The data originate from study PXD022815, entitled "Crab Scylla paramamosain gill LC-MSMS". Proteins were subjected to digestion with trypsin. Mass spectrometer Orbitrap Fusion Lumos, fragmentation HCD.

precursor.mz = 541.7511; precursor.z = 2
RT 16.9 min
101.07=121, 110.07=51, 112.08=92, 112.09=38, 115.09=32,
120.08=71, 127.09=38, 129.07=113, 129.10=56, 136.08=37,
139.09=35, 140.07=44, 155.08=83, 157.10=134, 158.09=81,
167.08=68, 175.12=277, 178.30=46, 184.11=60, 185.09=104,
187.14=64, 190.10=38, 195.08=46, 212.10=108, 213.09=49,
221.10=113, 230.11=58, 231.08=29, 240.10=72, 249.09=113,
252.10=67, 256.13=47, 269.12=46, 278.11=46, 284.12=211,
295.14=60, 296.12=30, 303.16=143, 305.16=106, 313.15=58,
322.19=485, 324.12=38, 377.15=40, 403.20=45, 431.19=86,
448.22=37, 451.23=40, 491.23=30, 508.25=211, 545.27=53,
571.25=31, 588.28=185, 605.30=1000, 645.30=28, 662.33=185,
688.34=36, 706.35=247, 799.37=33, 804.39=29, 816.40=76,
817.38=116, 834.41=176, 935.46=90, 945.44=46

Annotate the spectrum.
y1 (175.12), y2 (322.19), y3 (451.23), y4 (508.25), y5 (605.30), y5^2+ (303.16), y6 (706.35), y7 (834.41), y8 (935.46), b2 (249.09), b3 (377.15), y1-17 (158.09), y2-17 (305.16), y4-17 (491.23), y5-17 (588.28), y6-18 (688.34), y7-18 (816.40), y7-17 (817.38), b2-64 (185.09), b2-18 (231.08), b3-64 (313.15), a2 (221.10), PG-28 internal (127.09), PG internal (155.08), TQ-18 internal (212.10), TQ internal (230.11), TPG internal (256.13), PGE internal (284.12), PGEF internal (431.19), Imm-Q (101.07), Imm-R-17 (112.09), Imm-F (120.08)

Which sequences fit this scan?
{"M[+15.9949]TQTPGEFR": "very high, 99%"}

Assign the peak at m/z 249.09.
The signal at m/z 249.09 is annotated b2: the first 2 residues (MT), charge 1+.

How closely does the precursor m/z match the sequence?
Using the theoretical m/z of 541.7504, one obtains an error of +1.3 ppm.

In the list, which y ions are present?
y1, y2, y3, y4, y5, y6, y7 and y8.